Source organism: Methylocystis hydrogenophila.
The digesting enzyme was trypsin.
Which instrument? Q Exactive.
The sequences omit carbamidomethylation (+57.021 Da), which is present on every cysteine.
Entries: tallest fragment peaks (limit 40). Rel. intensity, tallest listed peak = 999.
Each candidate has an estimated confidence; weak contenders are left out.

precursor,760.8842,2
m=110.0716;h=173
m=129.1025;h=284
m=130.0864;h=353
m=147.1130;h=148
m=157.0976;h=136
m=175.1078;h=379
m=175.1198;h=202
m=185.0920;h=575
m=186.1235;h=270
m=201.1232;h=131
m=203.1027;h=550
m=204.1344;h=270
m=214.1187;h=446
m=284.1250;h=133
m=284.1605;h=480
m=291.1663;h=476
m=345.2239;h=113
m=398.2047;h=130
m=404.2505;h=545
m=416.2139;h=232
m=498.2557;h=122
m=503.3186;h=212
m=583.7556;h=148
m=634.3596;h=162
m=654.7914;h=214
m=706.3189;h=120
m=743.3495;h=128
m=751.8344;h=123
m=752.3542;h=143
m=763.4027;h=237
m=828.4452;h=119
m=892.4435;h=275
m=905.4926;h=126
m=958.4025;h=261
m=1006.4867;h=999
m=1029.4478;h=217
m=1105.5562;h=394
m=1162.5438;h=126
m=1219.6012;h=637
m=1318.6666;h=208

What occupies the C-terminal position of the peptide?
K, that is, lysine.

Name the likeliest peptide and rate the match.
- TTVNVNEEMVLSGK 0.99

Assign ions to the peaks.
y1-H2O 129.1025; y1-NH3 130.0864; y1 147.1130; a2 175.1078; b2-H2O 185.0920; y2-H2O 186.1235; TV internal 201.1232; b2 203.1027; y2 204.1344; VN internal 214.1187; b3-H2O 284.1605; y3 291.1663; b4-H2O 398.2047; y4 404.2505; b4 416.2139; b5-NH3 498.2557; y5 503.3186; y6 634.3596; y7 763.4027; y8 892.4435; y9 1006.4867; y10 1105.5562; y11 1219.6012; y12 1318.6666

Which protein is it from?
Methane monooxygenase/ammonia monooxygenase subunit B (EHO51_01985, A0A3G8M1P8, Methylocystis rosea), residues 53 to 66; the same sequence is also encoded elsewhere (other genes: 1).

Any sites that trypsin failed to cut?
Missed sites: 0.